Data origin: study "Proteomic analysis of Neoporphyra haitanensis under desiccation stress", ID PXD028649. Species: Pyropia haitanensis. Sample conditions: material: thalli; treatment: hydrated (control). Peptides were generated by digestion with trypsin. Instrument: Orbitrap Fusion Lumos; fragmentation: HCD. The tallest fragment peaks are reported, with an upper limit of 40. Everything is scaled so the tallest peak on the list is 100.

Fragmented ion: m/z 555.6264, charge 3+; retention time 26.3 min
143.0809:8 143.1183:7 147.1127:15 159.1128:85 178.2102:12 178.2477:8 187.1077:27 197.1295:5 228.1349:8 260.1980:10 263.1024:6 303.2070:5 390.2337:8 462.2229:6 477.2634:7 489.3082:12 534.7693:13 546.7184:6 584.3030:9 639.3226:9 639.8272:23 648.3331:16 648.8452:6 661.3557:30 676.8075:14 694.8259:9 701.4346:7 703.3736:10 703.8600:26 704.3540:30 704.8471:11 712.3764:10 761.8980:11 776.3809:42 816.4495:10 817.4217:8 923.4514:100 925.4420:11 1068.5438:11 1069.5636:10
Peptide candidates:
1) AAVQQVDHDGLEAALK, probability 99%
PTMs: none | Chemical formula: C71H117N21O25 | Theoretical neutral mass: 1663.8529 Da | Share of listed intensity explained: 27% | Bonds covered: 8 of 15 | Protein match: Uncharacterized protein (I4F81_003473, A0ACC3BSI3) | Stretches of unproven order: V3-Q4, D9-A14
Annotated peaks: 143.0809 [b2], 147.1127 [y1], 260.1980 [y2], 477.2634 [y9^2], 534.7693 [y10^2], 584.3030 [y11^2], 639.3226 [y12-H2O^2], 639.8272 [y12-NH3^2], 648.3331 [y12^2], 694.8259 [b14-NH3^2], 703.8600 [y13-NH3^2], 761.8980 [y14^2], 816.4495 [y8], 1068.5438 [y10]